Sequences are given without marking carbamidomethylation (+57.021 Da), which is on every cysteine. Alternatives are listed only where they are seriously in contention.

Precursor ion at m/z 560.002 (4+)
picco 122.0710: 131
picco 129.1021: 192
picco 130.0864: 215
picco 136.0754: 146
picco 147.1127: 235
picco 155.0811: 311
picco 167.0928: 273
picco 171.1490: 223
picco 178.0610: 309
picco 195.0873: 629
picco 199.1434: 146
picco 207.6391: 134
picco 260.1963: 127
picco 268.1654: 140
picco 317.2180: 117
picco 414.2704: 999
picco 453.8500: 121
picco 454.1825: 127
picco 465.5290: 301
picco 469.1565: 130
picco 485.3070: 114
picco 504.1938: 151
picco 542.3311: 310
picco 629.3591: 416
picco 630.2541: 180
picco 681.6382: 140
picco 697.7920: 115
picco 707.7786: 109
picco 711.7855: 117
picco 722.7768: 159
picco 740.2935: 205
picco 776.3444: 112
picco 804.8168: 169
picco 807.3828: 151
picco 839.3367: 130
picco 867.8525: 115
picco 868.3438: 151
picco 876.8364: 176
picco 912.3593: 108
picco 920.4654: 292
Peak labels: 147.1127 (y1 +K); 260.1963 (y2 +I); 317.2180 (y3 +G); 414.2704 (y4 +P); 207.6391 (y4^2); 485.3070 (y5 +A); 542.3311 (y6 +G); 629.3591 (y7 +S); 681.6382 (y20^3); 195.0873 (b2 +GH); 504.1938 (b5 +GHD); 630.2541 (b12^2); 711.7855 (b13^2 +Y); 740.2935 (b14^2 +G); 804.8168 (b15^2 +E); 876.8364 (b17^2 +SG); 912.3593 (b18^2 +A); 129.1021 (y1-H2O); 130.0864 (y1-NH3); 167.0928 (a2); 155.0811 (int. PG); 268.1654 (int. PGI); 136.0754 (Imm-Y)
Top hit: GHGHDHE(+14.02)HSHGGYGESGAPGIK
Assignment confidence: about even, 55%
Other possibilities: GHGHD(+14.02)HEHSHGGYGESGAPGIK (less likely, 25%)
Positional isomers that this scan does not fully resolve.

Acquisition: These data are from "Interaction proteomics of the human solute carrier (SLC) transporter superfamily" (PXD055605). The biological material was derived from Homo sapiens. Recorded for this sample: strain: HEK 293 Jump In T-REx; material: cells; genotype: overexpression of strep-HA-tagged SLC15A3; treatment: doxycycline induction; dose: 1 µg/mL doxycycline; time: 24 h induction; medium: high-glucose DMEM with 10% FBS; extract: StrepTactin affinity purification. Protein cleavage by trypsin. How were the spectra acquired? On Q Exactive, using HCD.